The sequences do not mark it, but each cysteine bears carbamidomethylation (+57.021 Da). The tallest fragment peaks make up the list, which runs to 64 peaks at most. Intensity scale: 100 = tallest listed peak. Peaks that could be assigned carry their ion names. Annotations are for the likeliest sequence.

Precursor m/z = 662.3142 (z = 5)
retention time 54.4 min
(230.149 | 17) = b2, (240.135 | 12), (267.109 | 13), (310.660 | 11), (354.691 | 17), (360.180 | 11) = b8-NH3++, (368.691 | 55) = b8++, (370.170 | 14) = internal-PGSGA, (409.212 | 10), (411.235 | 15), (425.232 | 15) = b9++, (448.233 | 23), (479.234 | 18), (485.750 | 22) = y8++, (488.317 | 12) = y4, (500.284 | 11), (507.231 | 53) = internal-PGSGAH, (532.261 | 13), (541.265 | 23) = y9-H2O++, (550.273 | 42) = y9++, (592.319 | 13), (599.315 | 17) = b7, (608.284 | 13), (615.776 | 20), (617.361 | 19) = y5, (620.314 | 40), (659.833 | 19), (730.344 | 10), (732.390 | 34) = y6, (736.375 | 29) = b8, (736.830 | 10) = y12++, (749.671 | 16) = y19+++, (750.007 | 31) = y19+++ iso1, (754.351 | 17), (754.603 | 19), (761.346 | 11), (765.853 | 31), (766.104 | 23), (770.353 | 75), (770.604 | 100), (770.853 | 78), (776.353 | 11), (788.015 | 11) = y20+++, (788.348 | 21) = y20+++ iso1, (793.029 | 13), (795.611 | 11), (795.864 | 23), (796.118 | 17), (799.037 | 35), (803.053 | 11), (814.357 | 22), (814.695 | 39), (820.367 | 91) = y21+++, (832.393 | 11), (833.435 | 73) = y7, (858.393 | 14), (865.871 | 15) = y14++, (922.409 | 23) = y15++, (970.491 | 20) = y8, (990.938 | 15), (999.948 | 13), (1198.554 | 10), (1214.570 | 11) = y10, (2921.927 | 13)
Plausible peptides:
- KTPGSGAHLPN(deam)GKAM(ox)LEEEEDEHTDETLVR (more likely than not, 80%)
- KTPGSGAHLPNGKAM(ox)LEEEEDEHTDETLVR selected as M+1 (less likely, 10%)
The extra dalton could be deamidation or an isotope peak.
Protein match: Anion exchange protein (Q8I8G6)
Residues: 444-473

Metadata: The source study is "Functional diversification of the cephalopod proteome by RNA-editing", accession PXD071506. The study covers Homo sapiens and Doryteuthis pealeii. Digested with trypsin. The mass spectrometer used was Orbitrap Exploris 480, with HCD as the fragmentation method.